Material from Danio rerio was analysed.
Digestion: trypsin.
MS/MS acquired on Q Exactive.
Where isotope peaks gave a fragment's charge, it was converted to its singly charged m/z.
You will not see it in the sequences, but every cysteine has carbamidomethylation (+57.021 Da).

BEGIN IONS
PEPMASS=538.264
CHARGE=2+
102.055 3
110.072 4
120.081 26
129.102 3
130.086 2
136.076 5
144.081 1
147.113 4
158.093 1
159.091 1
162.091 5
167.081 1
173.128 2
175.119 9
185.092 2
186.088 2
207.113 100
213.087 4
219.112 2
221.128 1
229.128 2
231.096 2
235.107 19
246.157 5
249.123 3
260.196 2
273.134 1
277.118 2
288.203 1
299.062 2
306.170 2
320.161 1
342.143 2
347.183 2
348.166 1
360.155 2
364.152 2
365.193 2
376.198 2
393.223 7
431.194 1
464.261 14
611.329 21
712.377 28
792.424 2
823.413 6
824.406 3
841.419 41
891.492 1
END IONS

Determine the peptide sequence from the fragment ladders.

Taking the precursor at m/z 538.264 with its charge of 2+, we get a neutral mass of 1074.513 Da.

y-ion ladder, read starting at the C-terminus, from H2O plus a proton (19.018):
y1 175.119: +156.101 = R
y2 246.157: +71.038 = A
y3 393.223: +147.066 = F
y4 464.261: +71.038 = A
y5 611.329: +147.068 = F
y6 712.377: +101.048 = T
y7 841.419: +129.042 = E
From the end of the y ladder to the whole peptide (MH+): 234.10 = a gap that may be A + Y, or F + S, or H + P (this step gives no order)

Reading from the N-terminal end, the b series starts at a proton (1.007):
b2 235.107: +234.100 = a gap that may be A + Y, or F + S, or H + P (this step gives no order)
b3 364.152: +129.045 = E

Partial sequence: [234.100 Da]ETFAFAR.

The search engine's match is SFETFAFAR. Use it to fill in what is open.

SF accounts for the 234.100 gap (calc. 234.100).
Total: 1074.513 Da calculated, 1074.513 Da from the precursor.

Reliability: 99%
What each peak is: {"immonium E": 102.06, "immonium F": 120.08, "y1-NH3": 158.09, "y1": 175.12, "a2": 207.11, "internal ET-H2O": 213.09, "internal FA": 219.11, "internal TF-CO": 221.13, "y2-NH3": 229.13, "internal ET": 231.10, "b2": 235.11, "y2": 246.16, "internal TF": 249.12, "internal FE": 277.12, "y5++": 306.17, "internal TFA": 320.16, "b3": 364.15, "y3-NH3": 376.20, "y3": 393.22, "y4": 464.26, "y5": 611.33, "y6": 712.38, "y7-H2O": 823.41, "y7": 841.42}